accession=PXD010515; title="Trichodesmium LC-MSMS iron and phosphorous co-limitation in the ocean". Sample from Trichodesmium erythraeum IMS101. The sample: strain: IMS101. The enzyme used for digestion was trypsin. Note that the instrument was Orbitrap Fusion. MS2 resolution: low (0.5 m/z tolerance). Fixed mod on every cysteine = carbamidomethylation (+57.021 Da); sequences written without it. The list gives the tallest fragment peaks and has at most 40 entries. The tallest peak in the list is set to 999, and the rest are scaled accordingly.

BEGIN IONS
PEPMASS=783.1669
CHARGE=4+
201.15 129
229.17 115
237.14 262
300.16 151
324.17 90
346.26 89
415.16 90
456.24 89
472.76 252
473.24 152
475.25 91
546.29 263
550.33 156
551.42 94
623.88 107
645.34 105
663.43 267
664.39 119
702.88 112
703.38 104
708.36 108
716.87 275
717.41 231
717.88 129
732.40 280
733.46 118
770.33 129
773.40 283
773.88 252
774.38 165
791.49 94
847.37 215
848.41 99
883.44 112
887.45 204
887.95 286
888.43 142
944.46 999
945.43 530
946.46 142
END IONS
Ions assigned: y3 346.26 | y4 475.25 | y5 546.29 | y6 645.34 | y7 732.40 | y8 847.37 | y9 944.46 | y9^2+ 472.76 | b2 237.14 | b3 324.17 | b5 550.33 | b6 663.43 | b7 791.49 | b11^2+ 623.88 | b12^2+ 716.87 | b13^2+ 773.40 | b15^2+ 887.95 | y2-17 201.15 | b6 iso1 664.39 | y7 iso1 733.46 | y8 iso1 848.41 | y9 iso1 945.43
Interpretation: VHSILLKPENDWIIDLADIPDSVAEQAK
Certainty: 0.99
Modified residues: none
Formula: C141H225N35O45
Precursor error: -0.3 ppm
Intensity explained: 67%
Bond coverage: 16 of 27
Organism: Trichodesmium erythraeum
Residues the ladder does not order: V1-H2, P8-D11, I14-D15, L16-I19, Q26-K28